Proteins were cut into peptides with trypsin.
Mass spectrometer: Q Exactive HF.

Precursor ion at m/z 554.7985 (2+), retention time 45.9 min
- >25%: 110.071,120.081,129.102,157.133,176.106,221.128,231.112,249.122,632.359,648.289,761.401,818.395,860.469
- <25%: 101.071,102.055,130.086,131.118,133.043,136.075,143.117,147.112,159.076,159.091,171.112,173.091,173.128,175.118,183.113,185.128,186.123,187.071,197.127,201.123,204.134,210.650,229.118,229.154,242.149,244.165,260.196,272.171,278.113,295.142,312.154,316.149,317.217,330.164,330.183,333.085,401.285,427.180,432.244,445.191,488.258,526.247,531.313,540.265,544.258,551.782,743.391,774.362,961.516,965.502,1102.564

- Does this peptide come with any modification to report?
  The answer is no.

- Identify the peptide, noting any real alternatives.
  FTVETVDIGK
ID confidence: 99%

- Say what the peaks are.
  147.11 [y1], 204.13 [y2], 317.22 [y3], 432.24 [y4], 531.31 [y5], 632.36 [y6], 761.40 [y7], 860.47 [y8], 961.52 [y9], 249.12 [b2], 129.10 [y1-H2O], 130.09 [y1-NH3], 186.12 [y2-H2O], 743.39 [y7-H2O], 231.11 [b2-H2O], 330.18 [b3-H2O], 774.36 [b7-H2O], 221.13 [a2], 143.12 [internal IG-CO], 171.11 [internal IG], 173.13 [internal TV-CO], 183.11 [internal TV-H2O], 201.12 [internal TV], 229.12 [internal VE], 312.15 [internal TVE-H2O], 316.15 [internal TVD], 330.16 [internal TVE], 445.19 [internal ETVD], 102.06 [imm E], 120.08 [imm F]